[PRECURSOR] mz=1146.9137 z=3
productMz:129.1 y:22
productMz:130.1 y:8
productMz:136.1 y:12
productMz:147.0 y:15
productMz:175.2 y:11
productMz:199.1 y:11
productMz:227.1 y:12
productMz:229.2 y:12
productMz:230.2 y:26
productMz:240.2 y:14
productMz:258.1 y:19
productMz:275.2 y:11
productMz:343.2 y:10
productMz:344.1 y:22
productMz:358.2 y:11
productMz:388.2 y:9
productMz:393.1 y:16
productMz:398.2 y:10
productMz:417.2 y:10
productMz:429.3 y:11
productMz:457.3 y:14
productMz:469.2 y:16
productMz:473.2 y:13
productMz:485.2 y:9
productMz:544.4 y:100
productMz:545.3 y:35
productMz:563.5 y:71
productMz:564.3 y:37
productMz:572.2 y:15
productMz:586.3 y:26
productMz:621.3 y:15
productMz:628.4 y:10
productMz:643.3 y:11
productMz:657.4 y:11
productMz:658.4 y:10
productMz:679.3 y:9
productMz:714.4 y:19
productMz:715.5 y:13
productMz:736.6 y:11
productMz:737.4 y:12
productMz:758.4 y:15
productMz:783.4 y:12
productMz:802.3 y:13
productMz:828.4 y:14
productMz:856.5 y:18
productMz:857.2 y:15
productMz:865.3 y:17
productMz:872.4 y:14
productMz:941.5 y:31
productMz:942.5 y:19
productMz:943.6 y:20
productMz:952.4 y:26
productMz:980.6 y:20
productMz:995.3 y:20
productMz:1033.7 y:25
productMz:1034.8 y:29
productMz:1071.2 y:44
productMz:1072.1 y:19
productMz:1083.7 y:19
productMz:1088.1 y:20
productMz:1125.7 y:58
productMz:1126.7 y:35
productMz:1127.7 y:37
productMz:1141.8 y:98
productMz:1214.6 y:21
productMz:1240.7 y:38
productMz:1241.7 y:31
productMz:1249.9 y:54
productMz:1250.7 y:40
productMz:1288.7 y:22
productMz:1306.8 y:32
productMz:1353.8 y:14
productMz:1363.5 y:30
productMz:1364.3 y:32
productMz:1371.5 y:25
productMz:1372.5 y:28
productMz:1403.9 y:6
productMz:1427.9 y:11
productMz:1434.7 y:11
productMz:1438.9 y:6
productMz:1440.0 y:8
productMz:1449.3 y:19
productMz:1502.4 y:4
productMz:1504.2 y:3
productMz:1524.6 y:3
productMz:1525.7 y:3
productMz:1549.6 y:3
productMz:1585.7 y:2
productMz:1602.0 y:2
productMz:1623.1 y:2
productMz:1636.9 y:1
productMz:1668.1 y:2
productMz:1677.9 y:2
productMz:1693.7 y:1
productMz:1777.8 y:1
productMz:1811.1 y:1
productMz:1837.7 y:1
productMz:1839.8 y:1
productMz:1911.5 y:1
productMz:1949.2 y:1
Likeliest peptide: IDDLEKNIADLMTQAGVEELDPENKIPTAQK
Estimated probability: 99%
Mods: none | Calculated monoisotopic mass: 3437.7236 Da | Error: -1.3 ppm | Cleavages seen: 16 of 30 | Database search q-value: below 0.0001 | Taxon: Mus musculus | Order not fixed by the main ion series: I1-D2, L11-G16, V17-E19, L20-D21, P22-K25, P27-A29
Ions assigned: 544.4: y5, 563.5: y10^2, 1125.7: y10, 1249.9: y23^2, 1071.2: y29^3, 1240.7: y11 or b11, 1127.7: b10, 1126.7: y10 isotope, 545.3: y5 isotope, 941.5: b8, 1363.5: y25^2, 1034.8: y19^2 or b19-18^2, 586.3: b5, 344.1: b3, 1214.6: y22^2, 714.4: b6, 942.5: b8 isotope, 865.3: b16^2, 147.0: y1, 1353.8: y12, 828.4: b7, 457.3: b4, 229.2: b2, 275.2: y2, 429.3: y4-18 or a4, 657.4: y6, 1440.0: b26-17^2

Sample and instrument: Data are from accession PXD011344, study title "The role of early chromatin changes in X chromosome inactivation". Organism(s): Mus musculus. Nuclear extracts, anti-FLAG M2 magnetic bead IP, on-bead trypsin/LysC digestion, C18 StageTip desalting; nano-LC on 50 cm C18 column, 100 min gradient, Orbitrap Fusion with HCD fragmentation and ion trap MS2; label-free quantification. Sample conditions: strain: TX1072 female embryonic stem cell line or derived clone; material: embryonic stem cell nuclear extract; extract: anti-FLAG immunoprecipitation, on-bead digest. Digestion enzyme: trypsin. Spectra were recorded on Orbitrap Fusion using HCD fragmentation. Low-resolution MS/MS; allow 0.5 m/z on fragment masses.